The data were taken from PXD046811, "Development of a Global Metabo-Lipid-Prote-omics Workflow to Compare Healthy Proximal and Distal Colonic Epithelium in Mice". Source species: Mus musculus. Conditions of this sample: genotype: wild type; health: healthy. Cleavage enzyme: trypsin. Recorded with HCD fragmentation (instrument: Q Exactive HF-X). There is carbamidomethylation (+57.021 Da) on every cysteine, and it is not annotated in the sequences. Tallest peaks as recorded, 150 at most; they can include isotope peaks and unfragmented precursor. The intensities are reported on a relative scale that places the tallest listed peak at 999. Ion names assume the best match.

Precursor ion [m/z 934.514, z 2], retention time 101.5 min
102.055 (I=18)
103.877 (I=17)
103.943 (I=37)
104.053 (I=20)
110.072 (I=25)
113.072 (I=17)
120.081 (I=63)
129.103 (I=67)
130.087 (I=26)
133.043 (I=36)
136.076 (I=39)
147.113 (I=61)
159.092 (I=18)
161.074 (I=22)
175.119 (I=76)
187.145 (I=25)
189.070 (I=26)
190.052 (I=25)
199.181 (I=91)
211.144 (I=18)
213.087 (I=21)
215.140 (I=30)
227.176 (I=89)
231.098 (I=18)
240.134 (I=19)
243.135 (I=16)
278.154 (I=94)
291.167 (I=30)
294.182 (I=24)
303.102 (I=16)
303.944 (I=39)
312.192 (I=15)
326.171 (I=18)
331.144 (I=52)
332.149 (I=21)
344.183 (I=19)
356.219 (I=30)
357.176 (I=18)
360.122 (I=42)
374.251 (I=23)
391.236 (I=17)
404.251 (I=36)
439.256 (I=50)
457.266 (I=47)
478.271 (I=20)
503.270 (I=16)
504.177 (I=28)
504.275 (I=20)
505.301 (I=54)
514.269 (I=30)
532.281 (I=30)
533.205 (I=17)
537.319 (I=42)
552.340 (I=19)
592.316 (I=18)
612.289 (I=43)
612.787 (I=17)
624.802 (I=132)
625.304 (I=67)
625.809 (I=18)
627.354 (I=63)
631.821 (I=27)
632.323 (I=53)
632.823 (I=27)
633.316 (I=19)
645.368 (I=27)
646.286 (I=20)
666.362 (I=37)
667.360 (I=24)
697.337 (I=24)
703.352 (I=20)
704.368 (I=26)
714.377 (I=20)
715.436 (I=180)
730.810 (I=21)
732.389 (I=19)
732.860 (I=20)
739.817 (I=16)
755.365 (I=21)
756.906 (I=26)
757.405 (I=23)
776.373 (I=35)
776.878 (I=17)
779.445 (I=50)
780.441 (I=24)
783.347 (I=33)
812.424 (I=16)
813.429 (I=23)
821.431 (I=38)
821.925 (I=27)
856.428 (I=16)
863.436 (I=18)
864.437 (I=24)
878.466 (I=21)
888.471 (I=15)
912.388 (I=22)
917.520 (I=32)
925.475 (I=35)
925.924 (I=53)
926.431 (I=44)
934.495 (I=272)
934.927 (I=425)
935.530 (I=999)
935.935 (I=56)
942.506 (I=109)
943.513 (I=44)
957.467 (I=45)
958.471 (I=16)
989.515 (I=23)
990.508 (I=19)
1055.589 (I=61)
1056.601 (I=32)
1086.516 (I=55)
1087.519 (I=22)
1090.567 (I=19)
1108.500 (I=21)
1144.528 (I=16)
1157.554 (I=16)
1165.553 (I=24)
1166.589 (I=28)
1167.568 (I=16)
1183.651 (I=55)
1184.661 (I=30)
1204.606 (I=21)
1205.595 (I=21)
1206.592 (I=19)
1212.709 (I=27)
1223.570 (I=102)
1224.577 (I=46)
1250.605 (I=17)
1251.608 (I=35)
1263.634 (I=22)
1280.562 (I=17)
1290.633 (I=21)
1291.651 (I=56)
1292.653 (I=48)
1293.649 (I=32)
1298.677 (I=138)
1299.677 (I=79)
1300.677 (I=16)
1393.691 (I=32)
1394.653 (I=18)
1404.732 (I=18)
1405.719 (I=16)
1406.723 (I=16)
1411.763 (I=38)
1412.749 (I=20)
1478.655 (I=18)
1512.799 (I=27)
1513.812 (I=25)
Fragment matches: y1 +R (175.12), y3 +AK (374.25), y4 +Y (537.32), y5 +E (666.36), y6 +L (779.45), y7 +Y (942.51), y8 +L (1055.59), y9 +Q (1183.65), y10 +D (1298.68), y11 +I (1411.76), y12 +T (1512.80), y12++ (756.91), y13++ +E (821.43), b2 +LL (227.18), b3 +E (356.22), b4 +T (457.27), b7 +IDQ (813.43), y7-NH3 (925.48), y13-H2O++ (812.42), b4-H2O (439.26), b5-H2O (552.34), a2 (199.18), int. LET-H2O (326.17), int. LET (344.18), int. IDQ (357.18), imm E (102.06), imm Y (136.08), y5 iso1 (667.36), y12++ iso1 (757.41), y7 iso1 (943.51), y8 iso1 (1056.60), y9 iso1 (1184.66), y10 iso1 (1299.68), y10 iso2 (1300.68), y12 iso1 (1513.81)
Candidate peptides:
- LLETIDQLYLEYAKR (prob. 0.99)
Chemical formula: C86H138N20O26
Theoretical neutral mass: 1867.0091 Da
Share of listed intensity explained: 23%
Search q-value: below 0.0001
From protein: Alpha-actinin-1 (Actn1, Q7TPR4)
Neutral mass: 1867.013 Da